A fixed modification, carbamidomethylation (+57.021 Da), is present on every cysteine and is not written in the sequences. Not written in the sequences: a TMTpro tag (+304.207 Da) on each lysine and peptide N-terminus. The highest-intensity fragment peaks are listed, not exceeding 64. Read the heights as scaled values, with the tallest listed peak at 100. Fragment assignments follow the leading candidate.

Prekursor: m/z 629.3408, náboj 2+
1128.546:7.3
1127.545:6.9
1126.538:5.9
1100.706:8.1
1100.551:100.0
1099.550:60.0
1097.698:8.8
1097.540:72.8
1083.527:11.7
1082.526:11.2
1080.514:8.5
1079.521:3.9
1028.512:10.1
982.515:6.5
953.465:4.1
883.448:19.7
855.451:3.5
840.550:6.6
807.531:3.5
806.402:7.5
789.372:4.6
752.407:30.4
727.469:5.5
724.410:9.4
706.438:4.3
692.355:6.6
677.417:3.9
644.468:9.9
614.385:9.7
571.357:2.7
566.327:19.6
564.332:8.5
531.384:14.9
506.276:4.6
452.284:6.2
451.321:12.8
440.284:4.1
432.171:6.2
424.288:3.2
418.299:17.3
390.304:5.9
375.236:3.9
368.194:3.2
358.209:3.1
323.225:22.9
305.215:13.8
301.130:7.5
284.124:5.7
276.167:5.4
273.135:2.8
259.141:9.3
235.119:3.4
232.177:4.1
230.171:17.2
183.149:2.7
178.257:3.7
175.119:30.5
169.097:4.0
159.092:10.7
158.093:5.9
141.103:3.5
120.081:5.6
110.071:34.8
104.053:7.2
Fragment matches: y1 +R 175.119, y2 +T 276.167, y3 +V 375.236, y4 +M 506.276, y5 +W 692.355, y6 +N 806.402, b1 +F 452.284, b2 +N 566.327, b3 +W 752.407, b4 +M 883.448, b5 +V 982.515, y1-NH3 158.093, y2-NH3 259.141, y3-NH3 358.209, y6-NH3 789.372, a1 424.288, a3 724.410, a4 855.451, internal NWM 432.171, imm(M) 104.053, imm(F) 120.081, imm(W) 159.092, cleaved tag 305.215
Peptide: FNWMVTR
How sure: confident, 99%
Elemental formula: C52[13C]7H89N13[15N]2O13S; Intensity explained: 29%; Observed mass: 1256.667 Da; Specificity: one end was not made by the enzyme

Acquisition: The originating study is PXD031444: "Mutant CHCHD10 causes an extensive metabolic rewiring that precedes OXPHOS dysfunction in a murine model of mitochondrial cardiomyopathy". Sample: Mus musculus. The sample: material: heart. The peptides come from proteins digested with trypsin. Data were collected with HCD fragmentation on Orbitrap Fusion Lumos.